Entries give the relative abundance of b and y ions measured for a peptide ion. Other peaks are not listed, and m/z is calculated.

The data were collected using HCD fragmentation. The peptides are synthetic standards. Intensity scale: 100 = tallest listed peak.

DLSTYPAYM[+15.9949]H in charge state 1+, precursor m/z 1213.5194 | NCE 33
<peaks>
1) 156.08, 41 [y1]
2) 229.12, 18 [b2]
3) 303.11, 32 [y2]
4) 316.15, 4 [b3]
5) 417.20, 6 [b4]
6) 466.18, 29 [y3]
7) 537.21, 6 [y4]
8) 580.26, 9 [b5]
9) 634.27, 100 [y5]
10) 677.31, 3 [b6]
11) 748.35, 4 [b7]
12) 797.33, 9 [y6]
13) 898.38, 2 [y7]
14) 911.41, 3 [b8]
15) 985.41, 2 [y8]
</peaks>

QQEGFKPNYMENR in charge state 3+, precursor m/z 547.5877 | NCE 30
<peaks>
1) 175.12, 9 [y1]
2) 257.12, 5 [b2]
3) 289.16, 24 [y2]
4) 356.66, 1 [y5^2+]
5) 418.20, 32 [y3]
6) 462.21, 27 [y7^2+]
7) 526.25, 36 [y8^2+]
8) 549.24, 42 [y4]
9) 599.79, 4 [y9^2+]
10) 628.30, 29 [y10^2+]
11) 692.82, 35 [y11^2+]
12) 712.31, 28 [y5]
13) 733.82, 1 [b12^2+]
14) 756.85, 2 [y12^2+]
15) 826.35, 20 [y6]
16) 923.40, 100 [y7]
17) 1051.50, 2 [y8]
</peaks>

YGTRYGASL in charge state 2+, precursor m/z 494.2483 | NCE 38
<peaks>
1) 132.10, 90 [y1]
2) 219.13, 67 [y2]
3) 221.09, 19 [b2]
4) 290.17, 1 [y3]
5) 321.16, 1 [b5^2+]
6) 322.14, 2 [b3]
7) 478.24, 26 [b4]
8) 510.26, 2 [y5]
9) 641.30, 4 [b5]
10) 666.36, 10 [y6]
11) 698.33, 31 [b6]
12) 767.40, 32 [y7]
13) 769.36, 50 [b7]
14) 824.43, 100 [y8]
15) 856.39, 26 [b8]
</peaks>

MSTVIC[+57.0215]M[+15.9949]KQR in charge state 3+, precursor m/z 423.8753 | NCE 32
<peaks>
1) 175.12, 100 [y1]
2) 219.08, 23 [b2]
3) 303.18, 37 [y2]
4) 369.67, 46 [y5^2+]
5) 426.21, 94 [y6^2+]
6) 431.27, 27 [y3]
7) 475.75, 44 [y7^2+]
8) 526.27, 29 [y8^2+]
9) 569.79, 50 [y9^2+]
10) 578.31, 82 [y4]
11) 738.34, 99 [y5]
12) 851.42, 82 [y6]
13) 950.49, 19 [y7]
</peaks>

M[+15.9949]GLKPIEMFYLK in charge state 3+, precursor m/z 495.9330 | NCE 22
<peaks>
1) 147.11, 39 [y1]
2) 205.06, 10 [b2]
3) 260.20, 19 [y2]
4) 285.67, 13 [y4^2+]
5) 318.15, 13 [b3]
6) 328.69, 10 [b6^2+]
7) 351.19, 32 [y5^2+]
8) 393.21, 52 [b7^2+]
9) 415.71, 6 [y6^2+]
10) 423.26, 39 [y3]
11) 458.74, 35 [b8^2+]
12) 520.78, 10 [y8^2+]
13) 532.27, 16 [b9^2+]
14) 570.33, 100 [y4]
15) 584.83, 23 [y9^2+]
16) 613.80, 13 [b10^2+]
17) 641.37, 13 [y10^2+]
18) 656.38, 23 [b6]
19) 669.88, 74 [y11^2+]
20) 701.37, 100 [y5]
21) 785.42, 35 [b7]
22) 830.41, 45 [y6]
23) 916.46, 16 [b8]
24) 1040.55, 10 [y8]
25) 1063.53, 13 [b9]
26) 1226.59, 3 [b10]
</peaks>

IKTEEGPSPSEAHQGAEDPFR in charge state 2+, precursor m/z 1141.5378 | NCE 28
<peaks>
1) 175.12, 5 [y1]
2) 419.24, 100 [y3]
3) 534.27, 5 [y4]
4) 601.32, 10 [b5]
5) 791.37, 15 [y7]
6) 841.38, 15 [y16^2+]
7) 842.43, 5 [b8]
8) 905.90, 10 [y17^2+]
9) 919.43, 10 [y8]
10) 970.42, 10 [y18^2+]
11) 1020.95, 30 [y19^2+]
12) 1056.49, 10 [y9]
13) 1085.00, 10 [y20^2+]
14) 1127.52, 10 [y10]
15) 1155.55, 5 [b11]
16) 1363.65, 5 [b13]
17) 1440.65, 20 [y13]
18) 1491.71, 5 [b14]
19) 1624.73, 15 [y15]
20) 1681.76, 20 [y16]
21) 1863.84, 35 [b18]
</peaks>

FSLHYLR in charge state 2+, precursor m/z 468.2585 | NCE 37
<peaks>
1) 175.12, 43 [y1]
2) 235.11, 14 [b2]
3) 288.20, 22 [y2]
4) 294.67, 100 [y4^2+]
5) 351.21, 8 [y5^2+]
6) 394.72, 8 [y6^2+]
7) 451.27, 88 [y3]
8) 485.25, 2 [b4]
9) 588.33, 83 [y4]
10) 701.41, 27 [y5]
11) 788.44, 34 [y6]
</peaks>

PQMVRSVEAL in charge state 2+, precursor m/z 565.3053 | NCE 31
<peaks>
1) 132.10, 27 [y1]
2) 203.14, 19 [y2]
3) 226.12, 46 [b2]
4) 350.18, 6 [b6^2+]
5) 357.16, 9 [b3]
6) 399.72, 8 [b7^2+]
7) 456.23, 3 [b4]
8) 464.24, 43 [b8^2+]
9) 499.76, 23 [b9^2+]
10) 612.33, 3 [b5]
11) 674.38, 12 [y6]
12) 699.36, 5 [b6]
13) 773.45, 23 [y7]
14) 798.43, 14 [b7]
15) 904.49, 100 [y8]
16) 927.47, 42 [b8]
17) 998.51, 21 [b9]
18) 1032.55, 52 [y9]
</peaks>